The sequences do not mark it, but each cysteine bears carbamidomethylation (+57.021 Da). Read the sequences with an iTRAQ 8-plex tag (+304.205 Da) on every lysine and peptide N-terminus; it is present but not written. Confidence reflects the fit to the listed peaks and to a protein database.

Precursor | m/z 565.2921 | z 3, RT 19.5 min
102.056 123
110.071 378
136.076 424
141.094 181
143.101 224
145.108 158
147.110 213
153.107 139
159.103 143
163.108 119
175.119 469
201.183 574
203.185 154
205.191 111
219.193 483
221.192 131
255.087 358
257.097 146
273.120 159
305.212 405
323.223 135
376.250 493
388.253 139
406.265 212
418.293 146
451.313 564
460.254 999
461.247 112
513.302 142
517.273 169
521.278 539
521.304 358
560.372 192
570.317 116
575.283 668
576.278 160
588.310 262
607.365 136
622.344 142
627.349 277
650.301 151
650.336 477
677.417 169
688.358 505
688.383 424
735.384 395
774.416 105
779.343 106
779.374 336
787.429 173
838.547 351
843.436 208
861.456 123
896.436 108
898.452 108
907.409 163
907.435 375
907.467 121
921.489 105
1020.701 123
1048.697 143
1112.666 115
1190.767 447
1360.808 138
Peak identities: y1 +R 175.119 | y4 +GLD 460.254 | y5 +D 575.283 | y6 +I 688.358 | y7 +V 787.429 | b1 +T 406.265 | b2 +D 521.278 | b3 +E 650.336 | b4 +E 779.374 | b5 +Q 907.435 | y2-NH3 273.120 | y8-NH3 898.452 | a3 622.344 | E immonium 102.056 | cleaved tag 305.212
Putative peptide: TDEEQVIDGLDR (very high, 99%)
Monoisotopic mass: 1692.8473 Da | Mass error: +4.2 ppm | Protein match: peptidylprolyl isomerase (Ahy_A04g019835, A0A445DGU8)

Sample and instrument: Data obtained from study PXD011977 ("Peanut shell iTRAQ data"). The sample is from Arachis hypogaea. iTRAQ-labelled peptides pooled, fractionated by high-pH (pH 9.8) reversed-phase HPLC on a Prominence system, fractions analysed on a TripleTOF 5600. Experimental condition: run type: fraction series; material: shell; extract: high-pH reversed-phase peptide fraction; itraq channels: mixed treatment conditions. Digested with trypsin. Data were collected on TripleTOF 5600.